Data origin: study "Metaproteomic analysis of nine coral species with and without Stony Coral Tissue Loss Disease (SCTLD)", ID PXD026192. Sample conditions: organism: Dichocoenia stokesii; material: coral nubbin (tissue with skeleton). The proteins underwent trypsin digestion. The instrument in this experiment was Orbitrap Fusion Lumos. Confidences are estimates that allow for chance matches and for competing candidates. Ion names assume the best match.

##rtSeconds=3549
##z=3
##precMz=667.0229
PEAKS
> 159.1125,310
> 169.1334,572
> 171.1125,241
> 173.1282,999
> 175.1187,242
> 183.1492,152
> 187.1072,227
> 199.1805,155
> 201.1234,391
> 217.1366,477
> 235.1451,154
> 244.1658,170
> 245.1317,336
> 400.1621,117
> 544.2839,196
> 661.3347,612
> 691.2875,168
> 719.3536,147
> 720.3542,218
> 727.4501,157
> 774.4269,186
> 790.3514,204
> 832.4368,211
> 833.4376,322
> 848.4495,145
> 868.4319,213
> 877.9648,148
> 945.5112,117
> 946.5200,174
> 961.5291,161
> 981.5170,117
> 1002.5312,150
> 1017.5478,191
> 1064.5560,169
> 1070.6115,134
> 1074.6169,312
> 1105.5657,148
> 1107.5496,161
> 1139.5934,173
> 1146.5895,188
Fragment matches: 661.3347 = y(6), 774.4269 = y(7) +L, 1002.5312 = y(9) +DI, 1139.5934 = y(10) +H, 877.9648 = y(15)++, 245.1317 = b(2) +LM, 217.1366 = a(2), 400.1621 = int(FHD)
Assignment: LMLLNQFHDILPGSC[+57.0215]IK (good)
Precursor mass error: +1.9 ppm; Intensity explained: 23%; Cleavages seen: 5 of 16; Stretches of unproven order: L1-M2, L3-F7, D9-I10, P12-K17